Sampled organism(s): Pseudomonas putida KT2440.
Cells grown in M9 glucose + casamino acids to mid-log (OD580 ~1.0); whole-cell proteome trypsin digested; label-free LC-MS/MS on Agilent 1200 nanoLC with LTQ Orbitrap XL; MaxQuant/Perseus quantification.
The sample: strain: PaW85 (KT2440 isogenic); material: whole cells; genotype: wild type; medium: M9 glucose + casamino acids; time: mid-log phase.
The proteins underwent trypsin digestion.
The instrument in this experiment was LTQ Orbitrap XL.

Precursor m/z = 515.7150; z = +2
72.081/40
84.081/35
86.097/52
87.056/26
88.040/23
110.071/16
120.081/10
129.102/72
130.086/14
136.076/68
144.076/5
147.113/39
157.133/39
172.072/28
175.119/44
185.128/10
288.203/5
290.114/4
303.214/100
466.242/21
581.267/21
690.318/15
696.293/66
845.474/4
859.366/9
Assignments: 87.056 -> a1; 88.040 -> immonium D; 136.076 -> immonium Y; 144.076 -> a2; 172.072 -> b2; 175.119 -> y1; 466.242 -> y3; 581.267 -> y4; 696.293 -> y5; 859.366 -> y6
Best hit: NGYDDYQR (prob. 99%)
Modified residues: none
Formula: C43H59N13O17
Theoretical neutral mass: 1029.4152 Da
Backbone bonds with an ion: 5 of 7
From protein: Type III pantothenate kinase (coaX, Q88QQ0)
Organism: Pseudomonas putida
Observed mass: 1029.415 Da